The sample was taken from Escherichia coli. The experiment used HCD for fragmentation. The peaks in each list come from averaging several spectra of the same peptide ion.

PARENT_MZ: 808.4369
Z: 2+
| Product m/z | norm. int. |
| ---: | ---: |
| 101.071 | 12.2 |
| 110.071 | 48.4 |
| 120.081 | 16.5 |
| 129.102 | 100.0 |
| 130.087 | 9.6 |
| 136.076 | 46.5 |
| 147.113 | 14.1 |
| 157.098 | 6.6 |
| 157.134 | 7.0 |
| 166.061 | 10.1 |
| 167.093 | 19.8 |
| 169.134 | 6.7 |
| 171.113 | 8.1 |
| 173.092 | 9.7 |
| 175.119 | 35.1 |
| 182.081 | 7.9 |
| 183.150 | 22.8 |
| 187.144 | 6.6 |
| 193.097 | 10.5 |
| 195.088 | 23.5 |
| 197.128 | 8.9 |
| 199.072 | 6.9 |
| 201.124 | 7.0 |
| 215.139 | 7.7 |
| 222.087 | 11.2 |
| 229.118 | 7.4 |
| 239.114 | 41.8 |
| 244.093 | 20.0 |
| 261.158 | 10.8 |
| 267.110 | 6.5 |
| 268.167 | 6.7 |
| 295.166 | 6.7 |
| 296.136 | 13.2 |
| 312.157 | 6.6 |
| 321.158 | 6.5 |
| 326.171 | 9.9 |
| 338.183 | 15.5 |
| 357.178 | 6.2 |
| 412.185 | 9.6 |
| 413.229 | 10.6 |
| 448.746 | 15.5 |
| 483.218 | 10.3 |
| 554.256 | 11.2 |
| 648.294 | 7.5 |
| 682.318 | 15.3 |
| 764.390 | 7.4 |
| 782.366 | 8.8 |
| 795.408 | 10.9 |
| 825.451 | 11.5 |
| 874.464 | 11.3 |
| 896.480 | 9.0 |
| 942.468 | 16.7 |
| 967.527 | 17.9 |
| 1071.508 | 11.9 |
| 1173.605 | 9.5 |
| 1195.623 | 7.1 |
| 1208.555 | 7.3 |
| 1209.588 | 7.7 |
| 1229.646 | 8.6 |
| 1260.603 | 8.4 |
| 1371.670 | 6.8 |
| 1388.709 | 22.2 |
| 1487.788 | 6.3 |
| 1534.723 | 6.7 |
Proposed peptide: KVSQALDILTYTNK, carrying a sodium ion in place of a proton (+21.982 Da) at an undetermined site
Confidence: strong, 90%
From protein: Large ribosomal subunit protein uL22 (rplV, P61175)
Taxon: Escherichia coli
Peak assignments: {"y1 +K": 147.113, "y2 +N": 261.158, "y10": 1173.605, "y12 +SQ": 1388.709, "y13 +V": 1487.788, "b7": 764.390, "y1-H2O": 129.102, "y1-NH3": 130.087, "y12-NH3": 1371.670, "Imm-Q": 101.071, "Imm-Y": 136.076}